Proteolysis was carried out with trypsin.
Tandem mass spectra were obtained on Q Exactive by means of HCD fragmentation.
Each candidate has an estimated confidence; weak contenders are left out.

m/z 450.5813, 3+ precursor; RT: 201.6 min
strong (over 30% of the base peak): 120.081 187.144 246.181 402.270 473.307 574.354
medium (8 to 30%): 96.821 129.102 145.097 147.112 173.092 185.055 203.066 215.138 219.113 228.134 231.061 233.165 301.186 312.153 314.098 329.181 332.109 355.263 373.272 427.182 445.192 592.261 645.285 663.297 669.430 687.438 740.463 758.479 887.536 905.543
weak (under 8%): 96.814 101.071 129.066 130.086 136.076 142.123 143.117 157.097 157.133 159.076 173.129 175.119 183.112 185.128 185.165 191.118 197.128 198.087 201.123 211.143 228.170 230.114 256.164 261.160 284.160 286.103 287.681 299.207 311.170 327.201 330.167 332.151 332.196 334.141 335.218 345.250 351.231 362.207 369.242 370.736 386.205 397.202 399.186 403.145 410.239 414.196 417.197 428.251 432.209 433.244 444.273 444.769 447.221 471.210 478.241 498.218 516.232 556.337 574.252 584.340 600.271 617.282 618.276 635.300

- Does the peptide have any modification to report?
  Nope.

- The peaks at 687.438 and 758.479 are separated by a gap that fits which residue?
  The observed gap, 71.041, agrees with the residue mass of alanine (A), 71.037.

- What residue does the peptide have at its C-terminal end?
  K, that is, lysine.

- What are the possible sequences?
  DDTLFALTAGVVK, 99%

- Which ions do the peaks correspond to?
  101.071 → AG-CO internal
120.081 → F immonium
129.066 → AG internal
129.102 → y1-H2O
130.086 → y1-NH3
145.097 → TA-CO internal
147.112 → y1
157.097 → GV internal
157.133 → AL-CO internal
173.092 → TA internal
173.129 → y3^2
185.128 → AL internal
187.144 → TL-CO internal
191.118 → FA-CO internal
197.128 → TL-H2O internal
203.066 → a2
215.138 → TL internal
219.113 → FA internal
228.134 → AGV internal
228.170 → y2-H2O
230.114 → TAG internal
231.061 → b2
233.165 → LF-CO internal
246.181 → y2
256.164 → GVV internal
261.160 → LF internal
287.681 → y6^2
312.153 → DTL-H2O internal
314.098 → b3-H2O
327.201 → AGVV internal
329.181 → TAGV internal
330.167 → DTL internal
332.109 → b3
332.196 → LFA internal
335.218 → y7-H2O^2
345.250 → y3
362.207 → TLF internal
370.736 → y8-H2O^2
402.270 → y4
417.197 → a4
427.182 → b4-H2O
433.244 → TLFA internal
444.273 → y9-H2O^2
445.192 → b4
473.307 → y5
574.252 → b5-H2O
574.354 → y6
592.261 → b5
635.300 → a6
645.285 → b6-H2O
663.297 → b6
669.430 → y7-H2O
687.438 → y7
740.463 → y8-H2O
758.479 → y8
887.536 → y9-H2O
905.543 → y9

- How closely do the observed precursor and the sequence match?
  The error is -1.3 ppm relative to the theoretical m/z of 450.5819.

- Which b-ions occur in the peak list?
  b2, b3, b4, b5 and b6.

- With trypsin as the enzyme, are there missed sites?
  Missed sites: 0.